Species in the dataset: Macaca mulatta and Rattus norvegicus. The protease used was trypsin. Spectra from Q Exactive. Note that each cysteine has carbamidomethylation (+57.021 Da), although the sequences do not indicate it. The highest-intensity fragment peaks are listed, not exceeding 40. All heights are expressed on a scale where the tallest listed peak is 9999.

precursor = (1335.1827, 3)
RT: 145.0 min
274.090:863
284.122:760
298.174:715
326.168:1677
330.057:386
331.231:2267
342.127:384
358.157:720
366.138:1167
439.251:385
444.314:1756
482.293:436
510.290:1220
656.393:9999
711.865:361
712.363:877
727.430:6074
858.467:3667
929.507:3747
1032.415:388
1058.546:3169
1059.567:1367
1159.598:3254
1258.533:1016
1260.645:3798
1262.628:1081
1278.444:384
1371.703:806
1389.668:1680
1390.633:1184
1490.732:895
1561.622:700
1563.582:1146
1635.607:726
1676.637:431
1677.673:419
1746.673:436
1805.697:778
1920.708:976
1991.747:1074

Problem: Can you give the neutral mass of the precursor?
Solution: The expression (m/z − 1.00728) × 3 evaluates to 4002.526 Da.

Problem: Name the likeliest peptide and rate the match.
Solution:
1. IDEPSTPYHSMMGDDEDACS[+79.9663]DT[+79.9663]ETTEAMAPDILAK	fairly high

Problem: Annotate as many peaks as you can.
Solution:
284.122 internal APD
326.168 internal PDI
331.231 y3
342.127 internal DEP
358.157 b3
439.251 internal PDIL
444.314 y4
510.290 internal PDILA
656.393 y6
727.430 y7
858.467 y8
929.507 y9
1058.546 y10
1159.598 y11
1258.533 b11
1260.645 y12
1389.668 y13
1561.622 b14
1676.637 b15
1805.697 b16
1920.708 b17
1991.747 b18

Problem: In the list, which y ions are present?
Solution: y3, y4, y6, y7, y8, y9, y10, y11, y12 and y13.

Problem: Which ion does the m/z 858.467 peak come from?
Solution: mz=858.467; ion=y8; description=the last 8 residues (MAPDILAK), charge 1+